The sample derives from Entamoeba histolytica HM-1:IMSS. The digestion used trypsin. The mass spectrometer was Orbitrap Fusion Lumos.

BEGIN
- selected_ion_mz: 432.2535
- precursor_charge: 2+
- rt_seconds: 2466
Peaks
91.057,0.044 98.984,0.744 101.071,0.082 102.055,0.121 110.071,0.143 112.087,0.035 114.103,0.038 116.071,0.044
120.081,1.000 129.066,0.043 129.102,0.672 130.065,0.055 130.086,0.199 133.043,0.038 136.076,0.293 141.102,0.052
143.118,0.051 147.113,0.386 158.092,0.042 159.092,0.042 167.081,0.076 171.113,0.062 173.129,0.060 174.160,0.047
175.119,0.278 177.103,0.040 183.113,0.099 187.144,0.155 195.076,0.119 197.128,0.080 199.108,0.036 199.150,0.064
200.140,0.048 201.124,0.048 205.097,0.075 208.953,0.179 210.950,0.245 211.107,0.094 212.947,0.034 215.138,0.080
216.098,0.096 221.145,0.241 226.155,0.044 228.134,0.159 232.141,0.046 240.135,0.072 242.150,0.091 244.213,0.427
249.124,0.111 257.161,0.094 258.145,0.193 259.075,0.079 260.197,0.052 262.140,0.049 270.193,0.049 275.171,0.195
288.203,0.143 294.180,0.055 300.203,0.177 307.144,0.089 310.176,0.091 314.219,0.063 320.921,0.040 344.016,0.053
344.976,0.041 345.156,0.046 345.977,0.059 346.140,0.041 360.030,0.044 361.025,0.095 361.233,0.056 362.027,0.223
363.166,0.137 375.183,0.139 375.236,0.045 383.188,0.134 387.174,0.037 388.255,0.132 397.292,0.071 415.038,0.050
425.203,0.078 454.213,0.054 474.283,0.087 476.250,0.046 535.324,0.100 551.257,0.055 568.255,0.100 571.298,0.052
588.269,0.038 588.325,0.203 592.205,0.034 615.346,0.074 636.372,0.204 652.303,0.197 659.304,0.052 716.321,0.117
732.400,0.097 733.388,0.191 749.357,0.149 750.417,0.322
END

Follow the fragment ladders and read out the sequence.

Charge 2+ and m/z 432.2535 put the neutral mass of the precursor at 862.492 Da.

y ladder (C-terminus first), start = water + proton (19.018):
y1 147.113: +128.095 = K
y2 275.171: +128.058 = Q
y3 388.255: +113.084 = L/I
y4 535.324: +147.069 = F
y5 636.372: +101.048 = T
y6 750.417: +114.045 = N
Step from the last y ion to MH+: 113.08 = L/I

We read the b series from the N-terminus, starting from a proton (1.007):
b2 228.134: +227.127 = possibly A + R, or L/I + N, or Q + V
b4 476.250: +248.116 = possibly F + T
Spacing between the final b ion and MH+ minus water: 369.24 = a gap of unknown composition

We match the spectrum to INTFIQK, calculated mass 862.491 Da. The masses do not tell L from I, so that choice is not read from the ladders.

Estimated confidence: 99%
Peaks accounted for:
mz,ion
101.071,Imm-Q
120.081,Imm-F
129.102,y(1)-H2O
130.086,y(1)-NH3
147.113,y(1)
200.140,a(2)
211.107,b(2)-NH3
228.134,b(2)
257.161,y(2)-H2O
258.145,y(2)-NH3
275.171,y(2)
310.176,y(5)-NH3++
345.156,int. NTF-H2O
363.166,int. NTF
388.255,y(3)
476.250,b(4)
535.324,y(4)
636.372,y(5)
732.400,y(6)-H2O
733.388,y(6)-NH3
750.417,y(6)